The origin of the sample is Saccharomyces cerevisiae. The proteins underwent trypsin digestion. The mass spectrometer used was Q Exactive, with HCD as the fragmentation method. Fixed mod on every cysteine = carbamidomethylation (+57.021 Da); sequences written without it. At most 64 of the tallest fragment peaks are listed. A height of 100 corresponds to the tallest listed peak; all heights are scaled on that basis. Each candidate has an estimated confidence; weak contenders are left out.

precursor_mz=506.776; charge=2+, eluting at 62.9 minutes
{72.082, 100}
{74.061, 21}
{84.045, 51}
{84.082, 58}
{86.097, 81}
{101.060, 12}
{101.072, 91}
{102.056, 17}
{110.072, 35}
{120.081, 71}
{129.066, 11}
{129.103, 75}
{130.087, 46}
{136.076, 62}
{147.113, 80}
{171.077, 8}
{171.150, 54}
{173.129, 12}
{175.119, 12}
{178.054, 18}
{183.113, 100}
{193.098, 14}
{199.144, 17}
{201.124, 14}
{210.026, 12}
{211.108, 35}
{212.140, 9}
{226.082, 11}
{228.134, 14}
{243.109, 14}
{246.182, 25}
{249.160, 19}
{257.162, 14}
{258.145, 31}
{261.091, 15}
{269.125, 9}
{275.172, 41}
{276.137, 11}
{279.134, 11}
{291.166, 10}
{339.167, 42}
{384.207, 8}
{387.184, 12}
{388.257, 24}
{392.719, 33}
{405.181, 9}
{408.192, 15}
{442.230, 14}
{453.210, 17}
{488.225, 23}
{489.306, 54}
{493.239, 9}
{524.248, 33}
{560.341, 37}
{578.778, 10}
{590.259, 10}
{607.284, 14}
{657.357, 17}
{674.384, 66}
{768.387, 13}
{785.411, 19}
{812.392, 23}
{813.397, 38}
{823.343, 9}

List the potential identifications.
(pyro)-QVQNATLQK
Confidence: secure, 99%

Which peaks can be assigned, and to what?
147.11: y1 +K | 275.17: y2 +Q | 388.26: y3 +L | 489.31: y4 +T | 560.34: y5 +A | 674.38: y6 +N | 211.11: b2 +(pyro)-QV | 339.17: b3 +Q | 453.21: b4 +N | 524.25: b5 +A | 129.10: y1-H2O | 130.09: y1-NH3 | 257.16: y2-H2O | 258.15: y2-NH3 | 657.36: y6-NH3 | 785.41: y7-NH3 | 392.72: y7-H2O^2 | 193.10: b2-H2O | 607.28: b6-H2O | 84.05: a1 | 183.11: a2 | 228.13: internal-VQ | 243.11: internal-QN | 72.08: V immonium | 74.06: T immonium | 84.08: K-NH3 immonium | 86.10: L/I immonium | 101.07: Q immonium

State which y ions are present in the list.
y1, y2, y3, y4, y5 and y6.